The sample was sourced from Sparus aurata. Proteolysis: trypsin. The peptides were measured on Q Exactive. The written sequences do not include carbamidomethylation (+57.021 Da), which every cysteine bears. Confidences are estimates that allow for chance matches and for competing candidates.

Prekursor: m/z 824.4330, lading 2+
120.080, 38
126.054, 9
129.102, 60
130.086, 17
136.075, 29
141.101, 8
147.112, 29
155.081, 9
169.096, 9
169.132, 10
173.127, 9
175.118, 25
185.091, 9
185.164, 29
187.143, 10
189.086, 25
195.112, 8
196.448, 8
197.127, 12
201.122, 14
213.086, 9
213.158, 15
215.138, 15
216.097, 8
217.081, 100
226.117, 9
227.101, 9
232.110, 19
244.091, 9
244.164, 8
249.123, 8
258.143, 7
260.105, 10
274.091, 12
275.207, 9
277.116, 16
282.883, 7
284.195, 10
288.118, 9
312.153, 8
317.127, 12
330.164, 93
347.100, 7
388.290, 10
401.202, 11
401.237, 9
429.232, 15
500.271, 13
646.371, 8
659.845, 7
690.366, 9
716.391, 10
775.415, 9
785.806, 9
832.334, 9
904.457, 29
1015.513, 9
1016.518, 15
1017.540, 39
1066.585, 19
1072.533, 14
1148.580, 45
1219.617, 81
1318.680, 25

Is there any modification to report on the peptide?
No modification to report.

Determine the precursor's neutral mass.
That works out to 1646.851 Da: (m/z − 1.00728) × 2.

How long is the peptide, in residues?
14 amino acid residues.

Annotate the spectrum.
y1-H2O 129.102 | y1-NH3 130.086 | y1 147.112 | int. LV-CO 185.164 | a2 189.086 | int. LV 213.158 | b2 217.081 | y2 275.207 | int. LVA 284.195 | b3-H2O 312.153 | b3 330.164 | y3 388.290 | a4 401.237 | b4 429.232 | b5 500.271 | y5 646.371 | y11(2+) 659.845 | y12(2+) 716.391 | y6 775.415 | y7 904.457 | y8 1017.540 | y9 1148.580 | y10 1219.617 | y11 1318.680

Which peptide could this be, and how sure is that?
SELVAMLEEEELKK (very strong, 99%)

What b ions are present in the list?
b2, b3, b4 and b5.

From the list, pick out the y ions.
y1, y2, y3, y5, y6, y7, y8, y9, y10, y11 and y12.

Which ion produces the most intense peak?
The ion b2 accounts for m/z 217.081: the first 2 residues (SE), charge 1+.